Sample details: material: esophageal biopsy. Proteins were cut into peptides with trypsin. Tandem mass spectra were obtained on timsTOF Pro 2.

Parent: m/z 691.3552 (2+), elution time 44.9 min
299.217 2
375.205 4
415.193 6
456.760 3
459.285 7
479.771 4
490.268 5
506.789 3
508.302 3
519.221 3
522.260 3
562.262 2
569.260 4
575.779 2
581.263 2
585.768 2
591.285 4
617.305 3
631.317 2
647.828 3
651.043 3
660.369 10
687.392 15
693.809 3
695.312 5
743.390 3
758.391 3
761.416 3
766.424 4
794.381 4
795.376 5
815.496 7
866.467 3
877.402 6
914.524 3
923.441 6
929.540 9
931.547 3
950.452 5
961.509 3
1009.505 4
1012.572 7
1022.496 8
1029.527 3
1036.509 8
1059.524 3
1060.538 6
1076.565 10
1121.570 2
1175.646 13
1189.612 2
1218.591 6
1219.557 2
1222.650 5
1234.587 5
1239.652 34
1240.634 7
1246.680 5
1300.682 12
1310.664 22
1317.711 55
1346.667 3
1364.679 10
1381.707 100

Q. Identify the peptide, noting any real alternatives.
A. AAYM(ox)NKVELQAK, very strong, 99%

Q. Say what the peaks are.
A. y8-17(2+) (456.760), y4 (459.285), b6-64 (631.317), y6 (687.392), b6 (695.312), b7 (794.381), y7 (815.496), b8 (923.441), y8 (929.540), y9-64 (1012.572), b9 (1036.509), y9-17 (1059.524), y9 (1076.565), b11-17 (1218.591), y10 (1239.652), y11 (1310.664), precursor (1381.707)

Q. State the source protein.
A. Keratin, type II cytoskeletal 6A (KRT6A, P02538), residues 276 to 287 (not unique: other genes encoding it, 3).

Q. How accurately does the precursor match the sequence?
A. Calculation gives m/z 691.3608, hence an error of -8.2 ppm.

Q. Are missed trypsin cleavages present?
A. 1 (after K6).

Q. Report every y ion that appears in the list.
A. y4, y6, y7, y8, y9, y10 and y11.